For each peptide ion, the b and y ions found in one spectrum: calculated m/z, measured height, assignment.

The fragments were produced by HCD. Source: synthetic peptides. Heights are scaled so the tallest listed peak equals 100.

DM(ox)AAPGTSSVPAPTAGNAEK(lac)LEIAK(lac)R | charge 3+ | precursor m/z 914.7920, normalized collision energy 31
175.119	75 y(1)
263.070	43 b(2)
334.107	100 b(3)
375.235	14 y(2)
401.245	5 y(6) 2+
405.144	75 b(4)
446.272	66 y(3)
502.197	5 b(5)
559.218	1 b(6)
559.356	44 y(4)
660.266	14 b(7)
688.399	46 y(5)
722.394	1 y(12) 2+
747.298	4 b(8)
772.918	1 y(13) 2+
801.483	41 y(6)
821.444	76 y(14) 2+
834.330	9 b(9)
856.963	5 y(15) 2+
905.489	59 y(16) 2+
933.398	20 b(10)
955.023	4 y(17) 2+
998.539	7 y(18) 2+
1001.599	27 y(7)
1042.055	2 y(19) 2+
1101.488	2 b(12)
1130.642	26 y(8)
1169.616	14 y(22) 2+
1184.570	2 b(24) 2+
1198.541	5 b(13)
1201.679	21 y(9)
1315.722	4 y(10)
1370.626	8 b(15)
1372.743	8 y(11)
1443.780	14 y(12)
1544.828	5 y(13)
1641.881	7 y(14)
1712.918	3 y(15)
1809.970	15 y(16)

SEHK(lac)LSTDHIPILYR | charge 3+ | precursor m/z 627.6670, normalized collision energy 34
175.119	9 y(1)
217.082	1 b(2)
331.205	6 y(5) 2+
334.174	2 b(5) 2+
338.182	5 y(2)
354.141	5 b(3)
451.266	6 y(3)
456.277	1 y(7) 2+
485.727	1 b(8) 2+
554.257	33 b(4)
564.350	4 y(4)
607.830	2 y(10) 2+
610.799	2 b(10) 2+
661.403	100 y(5)
664.372	2 y(11) 2+
667.341	10 b(5)
715.867	1 b(12) 2+
754.373	10 b(6)
764.430	2 y(12) 2+
774.487	5 y(6)
832.960	2 y(13) 2+
855.421	1 b(7)
911.546	2 y(7)
970.448	26 b(8)
1026.573	1 y(8)
1107.506	6 b(9)
1127.621	1 y(9)
1214.653	1 y(10)
1220.591	1 b(10)
1327.737	1 y(11)

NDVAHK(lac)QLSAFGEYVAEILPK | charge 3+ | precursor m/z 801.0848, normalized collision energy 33
147.113	18 y(1)
230.077	25 b(2)
244.166	100 y(2)
329.146	16 b(3)
357.250	39 y(3)
369.182	4 b(6) 2+
385.245	4 y(7) 2+
400.183	4 b(4)
433.212	17 b(7) 2+
470.334	17 y(4)
489.754	12 b(8) 2+
533.270	20 b(9) 2+
537.242	13 b(5)
568.788	13 b(10) 2+
599.376	21 y(5)
642.323	4 b(11) 2+
670.413	74 y(6)
670.833	9 b(12) 2+
735.355	12 b(13) 2+
737.358	30 b(6)
769.482	48 y(7)
816.886	7 b(14) 2+
865.416	65 b(7)
866.420	21 b(15) 2+
932.545	41 y(8)
966.460	2 b(17) 2+
978.500	49 b(8)
1061.588	18 y(9)
1065.532	20 b(9)
1118.609	68 y(10)
1136.569	45 b(10)
1265.678	21 y(11)
1283.638	15 b(11)
1336.715	9 y(12)
1340.659	7 b(12)
1423.747	7 y(13)
1469.702	20 b(13)
1536.831	3 y(14)
1632.765	2 b(14)

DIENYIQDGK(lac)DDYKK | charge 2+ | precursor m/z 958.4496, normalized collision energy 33
147.113	23 y(1)
229.118	89 b(2)
275.208	24 y(2)
358.161	47 b(3)
438.271	38 y(3)
472.204	100 b(4)
553.298	31 y(4)
635.267	90 b(5)
641.320	7 y(10) 2+
668.325	21 y(5)
748.351	8 b(6)
844.394	7 y(13) 2+
925.463	97 y(7)
1040.490	73 y(8)
1168.548	65 y(9)
1281.632	92 y(10)
1444.695	32 y(11)
1558.738	15 y(12)
1687.781	9 y(13)

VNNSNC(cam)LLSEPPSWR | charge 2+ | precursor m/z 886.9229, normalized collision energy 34
175.119	30 y(1)
214.119	8 b(2)
328.162	3 b(3)
415.194	3 b(4)
545.283	6 y(4)
642.336	100 y(5)
771.378	7 y(6)
858.410	25 y(7)
971.495	23 y(8)
1244.609	7 y(10)
1358.652	6 y(11)

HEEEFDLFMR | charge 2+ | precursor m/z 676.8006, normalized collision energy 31
175.119	48 y(1)
267.109	100 b(2)
306.159	4 y(2)
394.148	1 b(6) 2+
396.151	13 b(3)
453.228	11 y(3)
525.194	6 b(4)
566.312	51 y(4)
672.262	6 b(5)
681.339	9 y(5)
787.289	19 b(6)
828.407	20 y(6)
900.373	5 b(7)
957.450	32 y(7)
1047.442	3 b(8)
1086.492	79 y(8)
1215.535	49 y(9)